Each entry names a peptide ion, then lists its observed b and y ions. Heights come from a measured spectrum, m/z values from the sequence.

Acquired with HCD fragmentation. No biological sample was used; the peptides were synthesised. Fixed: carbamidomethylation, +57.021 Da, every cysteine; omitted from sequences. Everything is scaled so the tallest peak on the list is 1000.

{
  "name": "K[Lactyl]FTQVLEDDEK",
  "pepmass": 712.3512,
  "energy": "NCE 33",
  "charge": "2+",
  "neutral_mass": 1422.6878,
  "peak_mz": [147.113, 276.155, 348.192, 391.182, 449.239, 506.209, 577.298, 635.252, 676.366, 748.336, 847.404, 975.463, 1076.511, 1223.579],
  "RelativeIntensity": [234, 235, 426, 197, 409, 314, 83, 323, 61, 715, 483, 159, 1000, 243],
  "assignment": ["y(1)", "y(2)", "b(2)", "y(3)", "b(3)", "y(4)", "b(4)", "y(5)", "b(5)", "y(6)", "y(7)", "y(8)", "y(9)", "y(10)"]
}

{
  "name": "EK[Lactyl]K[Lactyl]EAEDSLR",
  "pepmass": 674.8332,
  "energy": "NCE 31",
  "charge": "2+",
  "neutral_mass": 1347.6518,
  "peak_mz": [175.119, 288.203, 330.166, 375.235, 490.262, 510.254, 530.282, 610.312, 619.305, 690.342, 819.384, 1019.500, 1219.616],
  "RelativeIntensity": [1000, 102, 435, 222, 272, 87, 52, 62, 302, 622, 709, 772, 17],
  "assignment": ["y(1)", "y(2)", "b(2)", "y(3)", "y(4)", "y(8)^2+", "b(3)", "y(9)^2+", "y(5)", "y(6)", "y(7)", "y(8)", "y(9)"]
}

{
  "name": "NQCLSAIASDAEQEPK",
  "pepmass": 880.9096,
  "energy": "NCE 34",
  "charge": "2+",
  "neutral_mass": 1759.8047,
  "peak_mz": [147.113, 243.109, 244.166, 373.208, 403.139, 501.267, 701.346, 903.405, 974.443, 1087.527, 1158.564, 1245.596, 1358.680, 1518.710],
  "RelativeIntensity": [297, 889, 536, 123, 1000, 330, 352, 487, 841, 466, 245, 691, 197, 180],
  "assignment": ["y(1)", "b(2)", "y(2)", "y(3)", "b(3)", "y(4)", "y(6)", "y(8)", "y(9)", "y(10)", "y(11)", "y(12)", "y(13)", "y(14)"]
}

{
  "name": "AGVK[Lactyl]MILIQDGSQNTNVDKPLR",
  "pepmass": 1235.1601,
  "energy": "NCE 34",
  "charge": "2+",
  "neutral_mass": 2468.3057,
  "peak_mz": [175.119, 428.250, 513.351, 1328.692, 1443.719, 1571.777],
  "RelativeIntensity": [246, 345, 1000, 897, 468, 670],
  "assignment": ["y(1)", "b(4)", "y(4)", "y(12)", "y(13)", "y(14)"]
}

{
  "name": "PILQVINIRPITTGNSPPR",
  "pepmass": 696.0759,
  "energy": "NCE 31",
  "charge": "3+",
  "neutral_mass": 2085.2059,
  "peak_mz": [175.119, 211.144, 272.172, 324.228, 364.688, 369.224, 415.212, 452.287, 456.257, 520.280, 524.337, 551.355, 570.299, 598.331, 627.321, 629.406, 654.873, 664.439, 679.930, 711.894, 728.369, 768.436, 778.482, 817.970, 829.416, 859.502, 882.000, 891.566, 938.542, 956.554, 995.084, 1039.553, 1047.667],
  "RelativeIntensity": [65, 453, 2, 87, 2, 24, 22, 93, 24, 9, 5, 41, 2, 60, 13, 9, 10, 3, 8, 121, 7, 399, 11, 378, 32, 4, 497, 5, 1000, 1, 136, 43, 2],
  "assignment": ["y(1)", "b(2)", "y(2)", "b(3)", "y(7)^2+", "y(3)", "y(8)^2+", "b(4)", "y(4)", "y(10)^2+", "b(9)^2+", "b(5)", "y(5)", "y(11)^2+", "y(6)", "b(11)^2+", "y(12)^2+", "b(6)", "b(12)^2+", "y(13)^2+", "y(7)", "y(14)^2+", "b(7)", "y(15)^2+", "y(8)", "b(16)^2+", "y(16)^2+", "b(8)", "y(17)^2+", "b(18)^2+", "y(18)^2+", "y(10)", "b(9)"]
}

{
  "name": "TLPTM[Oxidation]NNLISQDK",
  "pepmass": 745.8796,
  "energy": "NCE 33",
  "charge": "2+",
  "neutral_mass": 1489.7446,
  "peak_mz": [147.113, 215.139, 262.140, 390.198, 477.230, 590.314, 703.398],
  "RelativeIntensity": [963, 277, 1000, 363, 533, 311, 117],
  "assignment": ["y(1)", "b(2)", "y(2)", "y(3)", "y(4)", "y(5)", "y(6)"]
}

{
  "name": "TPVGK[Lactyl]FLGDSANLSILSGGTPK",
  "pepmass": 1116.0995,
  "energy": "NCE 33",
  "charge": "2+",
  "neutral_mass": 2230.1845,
  "peak_mz": [147.113, 199.108, 244.166, 298.176, 345.213, 355.198, 459.256, 546.288, 555.314, 659.372, 702.382, 772.456, 815.466, 859.488, 972.572, 987.515, 1086.615, 1157.652, 1244.684, 1259.627, 1359.711, 1372.711, 1416.733, 1529.817, 1676.885, 1934.023],
  "RelativeIntensity": [235, 315, 664, 379, 119, 346, 366, 503, 427, 548, 303, 103, 237, 418, 175, 102, 150, 203, 464, 105, 330, 112, 1000, 465, 488, 181],
  "assignment": ["y(1)", "b(2)", "y(2)", "b(3)", "y(3)", "b(4)", "y(5)", "y(6)", "b(5)", "y(7)", "b(6)", "y(8)", "b(7)", "y(9)", "y(10)", "b(9)", "y(11)", "y(12)", "y(13)", "b(12)", "y(14)", "b(13)", "y(15)", "y(16)", "y(17)", "y(19)"]
}

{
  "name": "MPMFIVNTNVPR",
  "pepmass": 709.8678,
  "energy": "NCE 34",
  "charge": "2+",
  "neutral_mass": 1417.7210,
  "peak_mz": [175.119, 272.172, 371.240, 485.283, 586.331, 700.374, 799.442, 912.526, 1059.595],
  "RelativeIntensity": [101, 396, 67, 86, 119, 353, 1000, 965, 632],
  "assignment": ["y(1)", "y(2)", "y(3)", "y(4)", "y(5)", "y(6)", "y(7)", "y(8)", "y(9)"]
}

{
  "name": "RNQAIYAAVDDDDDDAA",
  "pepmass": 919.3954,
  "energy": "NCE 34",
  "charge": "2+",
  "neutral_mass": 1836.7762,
  "peak_mz": [161.092, 470.247, 583.331, 746.394, 817.432, 888.469, 987.537, 1102.564, 1217.591, 1332.618, 1447.645],
  "RelativeIntensity": [112, 156, 895, 586, 584, 1000, 826, 368, 182, 191, 173],
  "assignment": ["y(2)", "b(4)", "b(5)", "b(6)", "b(7)", "b(8)", "b(9)", "b(10)", "b(11)", "b(12)", "b(13)"]
}

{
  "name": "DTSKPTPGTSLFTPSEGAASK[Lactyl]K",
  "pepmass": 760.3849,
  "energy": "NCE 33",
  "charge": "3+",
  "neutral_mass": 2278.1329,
  "peak_mz": [147.113, 217.082, 347.229, 434.261, 473.746, 505.298, 529.262, 633.357, 849.431, 924.473, 946.484, 972.463, 1047.532, 1085.547, 1194.600],
  "RelativeIntensity": [589, 156, 354, 105, 312, 124, 80, 315, 222, 217, 1000, 129, 171, 263, 183],
  "assignment": ["y(1)", "b(2)", "y(2)", "y(3)", "y(9)^2+", "y(4)", "b(5)", "y(6)", "y(8)", "y(18)^2+", "y(9)", "b(10)", "y(10)", "b(11)", "y(11)"]
}

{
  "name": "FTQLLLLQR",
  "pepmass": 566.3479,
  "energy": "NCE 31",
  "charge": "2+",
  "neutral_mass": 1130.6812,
  "peak_mz": [175.119, 249.123, 303.178, 377.182, 416.262, 529.346, 603.350, 642.430, 755.514, 883.572, 984.620],
  "RelativeIntensity": [1000, 143, 479, 55, 252, 201, 76, 461, 320, 232, 58],
  "assignment": ["y(1)", "b(2)", "y(2)", "b(3)", "y(3)", "y(4)", "b(5)", "y(5)", "y(6)", "y(7)", "y(8)"]
}